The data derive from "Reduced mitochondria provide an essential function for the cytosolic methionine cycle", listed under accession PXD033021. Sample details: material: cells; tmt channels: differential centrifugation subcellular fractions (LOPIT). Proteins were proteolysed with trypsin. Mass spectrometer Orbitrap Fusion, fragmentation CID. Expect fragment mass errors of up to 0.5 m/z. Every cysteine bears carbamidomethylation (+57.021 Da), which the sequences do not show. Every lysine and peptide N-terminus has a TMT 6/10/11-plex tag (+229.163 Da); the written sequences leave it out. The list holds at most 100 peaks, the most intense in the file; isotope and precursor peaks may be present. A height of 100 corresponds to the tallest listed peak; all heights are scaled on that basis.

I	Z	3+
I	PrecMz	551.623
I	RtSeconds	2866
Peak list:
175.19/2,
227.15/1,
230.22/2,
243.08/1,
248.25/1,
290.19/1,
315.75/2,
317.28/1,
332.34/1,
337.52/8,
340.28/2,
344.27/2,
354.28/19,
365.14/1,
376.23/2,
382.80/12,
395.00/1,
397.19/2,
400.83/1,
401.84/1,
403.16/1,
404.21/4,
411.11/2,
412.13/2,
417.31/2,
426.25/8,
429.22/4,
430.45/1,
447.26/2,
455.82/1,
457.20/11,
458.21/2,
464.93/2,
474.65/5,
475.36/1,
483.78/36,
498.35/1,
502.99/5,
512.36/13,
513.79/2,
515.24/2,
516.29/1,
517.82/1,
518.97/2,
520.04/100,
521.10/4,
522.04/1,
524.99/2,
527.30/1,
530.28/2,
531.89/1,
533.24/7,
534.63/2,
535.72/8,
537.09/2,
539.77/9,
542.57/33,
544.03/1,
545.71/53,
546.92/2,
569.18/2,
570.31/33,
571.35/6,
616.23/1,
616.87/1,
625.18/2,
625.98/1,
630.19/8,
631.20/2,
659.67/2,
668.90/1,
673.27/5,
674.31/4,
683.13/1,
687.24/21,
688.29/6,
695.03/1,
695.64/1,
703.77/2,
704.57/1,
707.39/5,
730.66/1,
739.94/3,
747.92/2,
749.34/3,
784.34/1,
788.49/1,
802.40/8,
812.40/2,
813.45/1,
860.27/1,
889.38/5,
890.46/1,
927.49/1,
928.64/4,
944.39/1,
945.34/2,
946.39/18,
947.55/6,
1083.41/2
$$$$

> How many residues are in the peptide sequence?
Number of residues: 14.

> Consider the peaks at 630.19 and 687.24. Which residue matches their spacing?
The distance between the peaks is 57.05, which fits the residue mass of glycine (G), 57.02.

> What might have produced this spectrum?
{"NLIHGSDGPESAAR": "near certain"}

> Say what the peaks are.
315.75 y6++, 354.28 b4++, 382.80 b5++, 404.21 y4, 426.25 b6++, 429.22 a2, 457.20 b2, 458.21 b2 isotope, 483.78 b7++, 512.36 b8++, 533.24 y5, 542.57 y11++, 545.71 precursor-H2O+++, 570.31 b3, 571.35 b3 isotope, 625.18 b10++, 630.19 y6, 631.20 y6 isotope, 687.24 y7, 688.29 y7 isotope, 707.39 b4, 739.94 b13++, 802.40 y8, 889.38 y9, 890.46 y9 isotope, 946.39 y10, 947.55 y10 isotope